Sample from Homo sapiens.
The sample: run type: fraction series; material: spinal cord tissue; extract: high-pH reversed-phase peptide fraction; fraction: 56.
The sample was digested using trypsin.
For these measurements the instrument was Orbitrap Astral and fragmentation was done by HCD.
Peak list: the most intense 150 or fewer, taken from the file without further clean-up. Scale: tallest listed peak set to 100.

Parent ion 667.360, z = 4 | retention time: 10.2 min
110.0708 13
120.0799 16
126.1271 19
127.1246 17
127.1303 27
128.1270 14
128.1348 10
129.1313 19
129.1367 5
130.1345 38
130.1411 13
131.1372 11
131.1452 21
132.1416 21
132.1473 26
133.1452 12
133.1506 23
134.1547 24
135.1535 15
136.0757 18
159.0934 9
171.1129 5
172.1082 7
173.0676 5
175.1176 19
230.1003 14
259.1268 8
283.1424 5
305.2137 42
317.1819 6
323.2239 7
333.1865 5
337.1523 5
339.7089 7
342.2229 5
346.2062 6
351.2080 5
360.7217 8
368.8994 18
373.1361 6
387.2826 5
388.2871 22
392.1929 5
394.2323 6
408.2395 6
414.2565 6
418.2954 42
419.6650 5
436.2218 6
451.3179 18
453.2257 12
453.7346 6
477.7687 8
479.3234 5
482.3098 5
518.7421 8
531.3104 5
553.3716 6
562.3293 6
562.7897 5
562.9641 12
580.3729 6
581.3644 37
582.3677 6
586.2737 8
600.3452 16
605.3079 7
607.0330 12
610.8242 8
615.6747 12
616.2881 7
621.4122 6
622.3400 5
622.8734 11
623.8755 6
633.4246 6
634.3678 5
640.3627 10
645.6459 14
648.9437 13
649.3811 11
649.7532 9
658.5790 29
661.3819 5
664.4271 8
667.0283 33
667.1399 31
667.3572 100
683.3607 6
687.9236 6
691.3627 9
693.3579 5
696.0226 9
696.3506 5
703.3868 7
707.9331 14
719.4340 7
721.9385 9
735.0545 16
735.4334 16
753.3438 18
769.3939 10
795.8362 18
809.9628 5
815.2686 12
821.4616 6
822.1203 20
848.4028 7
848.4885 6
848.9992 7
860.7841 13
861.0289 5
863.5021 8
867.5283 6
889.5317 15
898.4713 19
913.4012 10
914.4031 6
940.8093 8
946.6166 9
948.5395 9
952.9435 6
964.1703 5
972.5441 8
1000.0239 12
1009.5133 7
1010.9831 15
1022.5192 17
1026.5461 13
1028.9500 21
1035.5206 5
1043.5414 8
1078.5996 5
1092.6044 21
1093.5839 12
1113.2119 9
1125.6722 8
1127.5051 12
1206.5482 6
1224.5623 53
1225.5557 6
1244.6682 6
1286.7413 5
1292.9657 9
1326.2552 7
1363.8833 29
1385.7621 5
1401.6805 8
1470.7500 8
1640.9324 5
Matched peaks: 175.1176 (y1 +R), 453.2257 (y3 +FM), 616.2881 (y4 +Y), 753.3438 (y5 +H), 1127.5051 (y8 +TIC[Carbamidomethyl]), 1224.5623 (y9 +P), 1043.5414 (y14^2+), 696.0226 (y14^3+), 418.2954 (b1 +[TMTpro]-L), 581.3644 (b2 +Y), 735.4334 (b4 +PG), 863.5021 (b5 +Q), 721.9385 (b7^2+ +FK[TMTpro]), 1640.9324 (b9 +PT), 1206.5482 (y9-H2O), 948.5395 (b11-H2O^2+), 553.3716 (a2), 667.3572 (p^4+), 110.0708 (immonium H), 120.0799 (immonium F), 136.0757 (immonium Y), 305.2137 (whole tag), 126.1271 (reporter), 127.1246 (reporter), 127.1303 (reporter), 128.1270 (reporter), 128.1348 (reporter), 129.1313 (reporter), 129.1367 (reporter), 130.1345 (reporter), 130.1411 (reporter), 131.1372 (reporter), 131.1452 (reporter), 132.1416 (reporter), 132.1473 (reporter), 133.1452 (reporter), 133.1506 (reporter), 134.1547 (reporter), 135.1535 (reporter), 582.3677 (b2 13C), 696.3506 (y14^3+ 13C), 1225.5557 (y9 13C)
Suggested sequence: [TMTpro]-LYPGQFK[TMTpro]PTIC[Carbamidomethyl]HYFMR
Certainty: firm, 99%
Mods: a TMTpro tag on the N-terminus, a TMTpro tag on K7 and carbamidomethylation on C11; Calculated monoisotopic mass: 2665.4158 Da; Cleavages seen: 11 of 15; Protein: NAD-dependent protein deacetylase sirtuin-2 (SIRT2, Q8IXJ6); Species: Homo sapiens; Measured neutral mass: 2665.411 Da; Cleavage: one end was not made by the enzyme